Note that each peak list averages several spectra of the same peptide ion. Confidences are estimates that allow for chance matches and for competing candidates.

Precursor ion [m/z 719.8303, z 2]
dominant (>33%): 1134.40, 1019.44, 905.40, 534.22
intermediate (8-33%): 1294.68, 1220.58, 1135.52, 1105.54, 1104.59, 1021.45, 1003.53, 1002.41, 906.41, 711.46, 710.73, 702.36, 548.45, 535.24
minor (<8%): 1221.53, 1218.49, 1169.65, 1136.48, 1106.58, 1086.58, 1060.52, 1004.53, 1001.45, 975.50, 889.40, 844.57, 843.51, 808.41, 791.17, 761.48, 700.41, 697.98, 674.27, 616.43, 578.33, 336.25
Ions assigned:
y4: 578.33
y6: 808.41
y7: 905.40
y8: 1019.44
b2: 534.22
b6: 975.50
b7: 1104.59
y8-H2O: 1001.45
y8-NH3: 1002.41
b5-H2O: 843.51
b7-H2O: 1086.58
prec-H2O++: 710.73
b2 13C: 535.24
y7 13C: 906.41
y8-NH3 13C: 1003.53
b7 13C: 1105.54
ID: [+304.2054]-DNPETNEC[+57.0215]R (near certain)
Modified residues: an iTRAQ 8-plex tag on the N-terminus and carbamidomethylation on C8
Formula: C49[13C]7H91N18[15N]O23S
Monoisotopic mass: 1437.6461 Da
Share of listed intensity explained: 62%
From protein: Calvin cycle protein CP12-2, chloroplastic (CP12-2, Q9LZP9)
Position in protein: 119-127

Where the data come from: The sample is from Arabidopsis thaliana. How were the ions fragmented? By CID. Fragment tolerance: 0.5 m/z.